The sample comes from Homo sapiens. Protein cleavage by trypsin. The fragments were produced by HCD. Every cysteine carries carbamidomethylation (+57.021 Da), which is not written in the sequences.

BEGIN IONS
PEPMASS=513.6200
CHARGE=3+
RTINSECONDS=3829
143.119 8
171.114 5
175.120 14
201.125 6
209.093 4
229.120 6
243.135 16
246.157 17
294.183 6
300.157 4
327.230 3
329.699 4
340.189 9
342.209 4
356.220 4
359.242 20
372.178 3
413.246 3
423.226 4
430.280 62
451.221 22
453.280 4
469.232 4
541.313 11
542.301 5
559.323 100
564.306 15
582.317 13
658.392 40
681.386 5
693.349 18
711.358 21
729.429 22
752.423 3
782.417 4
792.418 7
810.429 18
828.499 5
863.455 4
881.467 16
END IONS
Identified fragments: 175.120 [y1 +R], 246.157 [y2 +A], 359.242 [y3 +L], 430.280 [y4 +A], 559.323 [y5 +E], 658.392 [y6 +V], 329.699 [y6++], 729.429 [y7 +A], 828.499 [y8 +V], 340.189 [b3 +EPL], 469.232 [b4 +E], 582.317 [b5 +L], 711.358 [b6 +E], 810.429 [b7 +V], 881.467 [b8 +A], 541.313 [y5-H2O], 542.301 [y5-NH3], 209.093 [b2-H2O], 451.221 [b4-H2O], 564.306 [b5-H2O], 693.349 [b6-H2O], 792.418 [b7-H2O], 863.455 [b8-H2O], 143.119 [internal VA-CO], 171.114 [internal VA], 201.125 [internal EV-CO], 229.120 [internal EV], 243.135 [internal LE], 300.157 [internal EVA], 356.220 [internal LEL], 372.178 [internal ELE], 681.386 [internal PLELEV]
Best hit: EPLELEVAVEALAR
Assignment confidence: strong, 90%
Mods: none
Chemical formula: C68H115N17O23
Monoisotopic mass: 1537.8352 Da
Precursor error: +1.9 ppm
Share of listed intensity explained: 94%
Bond coverage: 11 of 13
Taxon: Homo sapiens
Precursor neutral mass: 1537.838 Da
Residues whose order the peaks leave open: E1-L3